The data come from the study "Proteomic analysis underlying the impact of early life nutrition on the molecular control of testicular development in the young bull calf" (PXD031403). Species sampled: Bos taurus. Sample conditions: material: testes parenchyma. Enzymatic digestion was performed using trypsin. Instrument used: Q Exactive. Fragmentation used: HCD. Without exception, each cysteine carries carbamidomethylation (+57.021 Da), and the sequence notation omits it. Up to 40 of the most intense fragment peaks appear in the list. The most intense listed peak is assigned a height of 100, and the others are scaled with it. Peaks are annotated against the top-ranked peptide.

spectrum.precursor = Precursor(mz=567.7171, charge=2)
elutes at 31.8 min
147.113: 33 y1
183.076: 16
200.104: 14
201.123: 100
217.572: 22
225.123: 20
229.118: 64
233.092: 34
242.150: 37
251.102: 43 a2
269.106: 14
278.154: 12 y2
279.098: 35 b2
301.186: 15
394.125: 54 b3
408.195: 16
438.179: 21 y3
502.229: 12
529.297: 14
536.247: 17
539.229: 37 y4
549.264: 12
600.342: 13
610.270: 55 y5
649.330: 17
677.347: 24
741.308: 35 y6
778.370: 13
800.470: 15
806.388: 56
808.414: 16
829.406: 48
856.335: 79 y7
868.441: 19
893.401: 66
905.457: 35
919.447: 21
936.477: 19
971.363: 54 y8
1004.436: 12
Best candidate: YDDMATCMK, high, 99%
Modifications: only the fixed ones; Chemical formula: C45H71N11O17S3; Theoretical neutral mass: 1133.4192 Da; Share of listed intensity explained: 37%; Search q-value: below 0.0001; Measured neutral mass: 1133.420 Da; Residues the ladder does not order: none